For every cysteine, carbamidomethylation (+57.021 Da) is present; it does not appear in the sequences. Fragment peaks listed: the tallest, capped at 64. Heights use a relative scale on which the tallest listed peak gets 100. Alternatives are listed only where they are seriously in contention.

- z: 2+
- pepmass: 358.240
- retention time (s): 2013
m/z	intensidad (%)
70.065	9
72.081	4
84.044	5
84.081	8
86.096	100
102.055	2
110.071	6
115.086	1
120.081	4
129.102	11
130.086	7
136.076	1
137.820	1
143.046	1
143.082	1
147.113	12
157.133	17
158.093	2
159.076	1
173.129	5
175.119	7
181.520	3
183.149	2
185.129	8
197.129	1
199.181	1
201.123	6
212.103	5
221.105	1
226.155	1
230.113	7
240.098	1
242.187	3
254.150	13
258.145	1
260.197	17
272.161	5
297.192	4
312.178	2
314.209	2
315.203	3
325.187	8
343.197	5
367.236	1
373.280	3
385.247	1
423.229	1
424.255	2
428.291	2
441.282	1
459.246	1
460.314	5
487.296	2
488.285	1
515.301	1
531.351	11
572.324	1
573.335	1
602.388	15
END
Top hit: LAASILK
Match confidence: secure, 99%
Other contenders: none
Modified residues: none
Molecular formula: C33H62N8O9
Bonds covered: 6 of 6
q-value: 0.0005
Species: Toxoplasma gondii
Order not fixed by the main ion series: none
Peak identities:
* 86.096 = immonium L/I
* 157.133 = a2
* 260.197 = y2
* 602.388 = y6
* 254.150 = int. ASI-H2O
* 147.113 = y1
* 531.351 = y5
* 129.102 = y1-H2O
* 325.187 = b4-H2O
* 84.081 = immonium K-NH3
* 185.129 = b2
* 230.113 = int. AAS
* 130.086 = y1-NH3
* 201.123 = int. SI
* 272.161 = int. ASI
* 460.314 = y4
* 212.103 = int. AAS-H2O
* 343.197 = b4
* 173.129 = int. SI-CO
* 315.203 = a4
* 373.280 = y3
* 242.187 = y2-H2O
* 314.209 = int. SIL
* 159.076 = int. AS
* 115.086 = int. AA-CO
* 143.082 = int. AA
* 385.247 = int. ASIL

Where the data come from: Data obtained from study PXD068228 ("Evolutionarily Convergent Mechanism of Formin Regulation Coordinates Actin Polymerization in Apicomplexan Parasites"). Species: Toxoplasma gondii ME49. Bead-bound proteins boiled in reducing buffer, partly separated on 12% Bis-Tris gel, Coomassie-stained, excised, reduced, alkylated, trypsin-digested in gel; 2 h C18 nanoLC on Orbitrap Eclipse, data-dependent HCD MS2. Recorded for this sample: strain: ME49; extract: in-gel tryptic digest. The proteins had been digested by trypsin. The peptides were measured on Orbitrap Eclipse.